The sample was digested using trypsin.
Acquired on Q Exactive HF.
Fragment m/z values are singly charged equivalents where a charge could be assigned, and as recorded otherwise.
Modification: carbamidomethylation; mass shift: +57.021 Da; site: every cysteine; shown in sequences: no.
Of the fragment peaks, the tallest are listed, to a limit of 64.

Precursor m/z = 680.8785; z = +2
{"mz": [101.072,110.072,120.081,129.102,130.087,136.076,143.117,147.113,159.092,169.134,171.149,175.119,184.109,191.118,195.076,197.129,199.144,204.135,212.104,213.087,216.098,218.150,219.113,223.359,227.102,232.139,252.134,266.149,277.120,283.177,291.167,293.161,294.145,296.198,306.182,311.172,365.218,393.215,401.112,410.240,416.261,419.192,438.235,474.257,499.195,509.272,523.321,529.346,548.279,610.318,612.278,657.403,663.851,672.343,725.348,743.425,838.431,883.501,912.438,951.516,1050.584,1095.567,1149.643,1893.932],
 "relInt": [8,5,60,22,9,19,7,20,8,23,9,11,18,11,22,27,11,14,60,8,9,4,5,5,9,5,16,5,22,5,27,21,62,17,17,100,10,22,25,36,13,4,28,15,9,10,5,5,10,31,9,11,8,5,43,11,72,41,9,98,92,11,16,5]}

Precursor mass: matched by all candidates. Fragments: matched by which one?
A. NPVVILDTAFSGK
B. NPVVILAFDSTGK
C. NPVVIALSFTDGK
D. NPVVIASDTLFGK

A, peptide NPVVILDTAFSGK. Count of matched b and y ions: 15 for A, 11 for B, 10 for C and 10 for D.

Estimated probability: 99%
Peak labels: y_1 at 147.113, y_2 at 204.135, y_3 at 291.167, y_4 at 438.235, y_5 at 509.272, y_6 at 610.318, y_7 at 725.348, y_8 at 838.431, y_9 at 951.516, y_10 at 1050.584, y_11 at 1149.643, b_2 at 212.104, b_3 at 311.172, b_4 at 410.240, b_5 at 523.321, y_1-H2O at 129.102, y_1-NH3 at 130.087, b_2-NH3 at 195.076, b_3-H2O at 293.161, b_3-NH3 at 294.145, b_4-NH3 at 393.215, a_2 at 184.109, a_3 at 283.177, internal PV-CO at 169.134, internal VV-CO at 171.149, internal AF-CO at 191.118, internal PV at 197.129, internal VV at 199.144, internal AF at 219.113, internal PVV at 296.198, F immonium at 120.081